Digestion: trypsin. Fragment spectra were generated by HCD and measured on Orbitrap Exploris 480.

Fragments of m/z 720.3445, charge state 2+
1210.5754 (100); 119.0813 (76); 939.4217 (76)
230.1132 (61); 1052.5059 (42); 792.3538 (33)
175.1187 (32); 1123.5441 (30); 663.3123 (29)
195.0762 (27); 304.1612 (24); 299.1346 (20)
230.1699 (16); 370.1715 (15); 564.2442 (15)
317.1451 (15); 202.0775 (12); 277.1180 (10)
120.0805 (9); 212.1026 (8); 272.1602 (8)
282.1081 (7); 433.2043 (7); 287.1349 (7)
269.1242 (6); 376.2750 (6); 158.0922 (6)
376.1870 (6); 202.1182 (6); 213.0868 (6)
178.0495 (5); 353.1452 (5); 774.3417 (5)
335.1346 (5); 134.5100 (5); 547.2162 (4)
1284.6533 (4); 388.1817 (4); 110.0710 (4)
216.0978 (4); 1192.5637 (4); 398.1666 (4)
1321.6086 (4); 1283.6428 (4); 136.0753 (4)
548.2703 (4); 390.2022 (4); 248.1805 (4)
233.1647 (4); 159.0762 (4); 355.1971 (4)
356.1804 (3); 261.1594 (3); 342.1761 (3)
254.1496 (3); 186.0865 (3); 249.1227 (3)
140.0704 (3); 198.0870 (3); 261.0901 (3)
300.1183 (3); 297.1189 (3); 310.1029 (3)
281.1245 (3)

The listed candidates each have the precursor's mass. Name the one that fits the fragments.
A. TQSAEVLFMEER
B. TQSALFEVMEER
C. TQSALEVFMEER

B, namely TQSALFEVMEER.

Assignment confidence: secure
Peaks accounted for:
120.0805 immonium F
158.0922 y1-NH3+
159.0762 int. SA
175.1187 y1+
198.0870 int. QS-H2O
202.1182 a2+
212.1026 b2-H2O+
213.0868 b2-NH3+
216.0978 int. QS
230.1132 b2+
233.1647 int. LF-CO
249.1227 int. FE-CO
254.1496 int. SAL-H2O
261.0901 int. ME
261.1594 int. LF
272.1602 int. SAL
277.1180 int. FE
287.1349 y2-NH3+
299.1346 b3-H2O+
300.1183 b3-NH3+
304.1612 y2+
317.1451 b3+
370.1715 b4-H2O+
376.1870 int. FEV
388.1817 b4+
390.2022 int. LFE
433.2043 y3+
547.2162 y4-NH3+
564.2442 y4+
663.3123 y5+
774.3417 y6-H2O+
792.3538 y6+
939.4217 y7+
1052.5059 y8+
1123.5441 y9+
1192.5637 y10-H2O+
1210.5754 y10+
1321.6086 y11-NH3+